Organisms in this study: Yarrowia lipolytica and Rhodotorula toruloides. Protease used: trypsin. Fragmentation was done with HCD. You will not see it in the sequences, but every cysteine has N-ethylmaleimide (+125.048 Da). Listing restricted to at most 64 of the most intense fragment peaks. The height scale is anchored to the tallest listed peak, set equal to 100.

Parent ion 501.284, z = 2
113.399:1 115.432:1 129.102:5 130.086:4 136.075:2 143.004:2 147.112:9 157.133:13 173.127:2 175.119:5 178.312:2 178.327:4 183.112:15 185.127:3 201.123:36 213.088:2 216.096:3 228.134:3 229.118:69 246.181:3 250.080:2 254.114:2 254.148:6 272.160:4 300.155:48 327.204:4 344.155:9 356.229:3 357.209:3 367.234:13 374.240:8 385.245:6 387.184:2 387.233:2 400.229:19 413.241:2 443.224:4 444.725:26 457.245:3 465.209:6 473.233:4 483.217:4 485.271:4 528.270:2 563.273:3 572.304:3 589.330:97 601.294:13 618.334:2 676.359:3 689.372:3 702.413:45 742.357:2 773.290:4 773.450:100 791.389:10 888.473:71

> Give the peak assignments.
y1-H2O+ = 129.102; y1-NH3+ = 130.086; y1+ = 147.112; internal-AL-CO = 157.133; internal-AL = 185.127; a2+ = 201.123; internal-SQ = 216.096; internal-QV = 228.134; b2+ = 229.118; y2+ = 246.181; a3+ = 272.160; b3+ = 300.155; internal-SQQ = 344.155; y3-H2O+ = 356.229; y3-NH3+ = 357.209; y3+ = 374.240; a4+ = 385.245; internal-DALS = 387.184; y7++ = 387.233; b4+ = 413.241; internal-SQQV = 443.224; y4-NH3+ = 485.271; y5-NH3+ = 572.304; y5+ = 589.330; y6+ = 702.413; y7+ = 773.450; y8+ = 888.473

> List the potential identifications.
{"LDALSQQVK": "confident"}

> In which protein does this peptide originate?
5-oxoprolinase (FGENESH: predicted gene_7.209, A0A0K3CGA1, Rhodotorula toruloides), residues 587 to 595 (other genes whose proteins hold it: 1).

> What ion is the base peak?
m/z 773.450 is due to y7+, that is, the last 7 residues (ALSQQVK), charge 1+.

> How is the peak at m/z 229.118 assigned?
That peak, m/z 229.118, is b2+: the first 2 residues (LD), charge 1+.

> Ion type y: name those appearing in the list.
y1, y2, y3, y5, y6, y7 and y8.